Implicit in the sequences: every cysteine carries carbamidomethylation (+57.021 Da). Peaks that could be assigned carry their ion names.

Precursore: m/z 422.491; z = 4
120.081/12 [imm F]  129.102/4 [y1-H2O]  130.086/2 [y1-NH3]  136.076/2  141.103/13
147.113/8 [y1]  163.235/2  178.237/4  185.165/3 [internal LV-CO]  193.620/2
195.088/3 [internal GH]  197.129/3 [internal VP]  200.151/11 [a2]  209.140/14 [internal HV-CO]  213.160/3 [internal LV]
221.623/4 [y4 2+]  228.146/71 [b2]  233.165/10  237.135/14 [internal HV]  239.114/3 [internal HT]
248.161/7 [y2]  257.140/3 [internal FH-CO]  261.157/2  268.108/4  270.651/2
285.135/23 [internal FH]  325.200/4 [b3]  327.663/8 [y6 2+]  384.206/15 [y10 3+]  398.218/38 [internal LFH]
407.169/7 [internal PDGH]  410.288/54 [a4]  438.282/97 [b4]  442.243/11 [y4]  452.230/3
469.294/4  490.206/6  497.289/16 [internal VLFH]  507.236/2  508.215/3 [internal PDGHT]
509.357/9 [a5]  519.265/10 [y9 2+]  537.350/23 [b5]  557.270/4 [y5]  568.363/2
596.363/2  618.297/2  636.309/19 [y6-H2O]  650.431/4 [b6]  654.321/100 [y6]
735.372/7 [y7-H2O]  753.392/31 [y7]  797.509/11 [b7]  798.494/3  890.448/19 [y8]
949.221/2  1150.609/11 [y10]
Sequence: RAPLVLFHVPDGHTK
ID confidence: 99%
Calculated mass: 1685.9366 Da | Bond coverage: 12 of 14 | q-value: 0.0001 | From protein: Bifunctional glutamate/proline--tRNA ligase (LOC113498448, A0A7E5W0U1) | Residues: 695-709 | Order taken from the database: R1-A2, G12-H13

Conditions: Species in the dataset: Spodoptera frugiperda and Trichoplusia ni. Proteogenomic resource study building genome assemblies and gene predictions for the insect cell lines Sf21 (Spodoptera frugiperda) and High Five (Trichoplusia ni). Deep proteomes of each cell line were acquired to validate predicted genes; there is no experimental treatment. Conditions of this sample: strain: High Five; material: cells; extract: tryptic peptides, high pH reversed-phase prefractionated; method: MaxQuant Andromeda peak list, HCD FTMS. Digestion: trypsin. These are deconvoluted peaks, so an ion of higher charge, the precursor included, can appear at its 1+ m/z.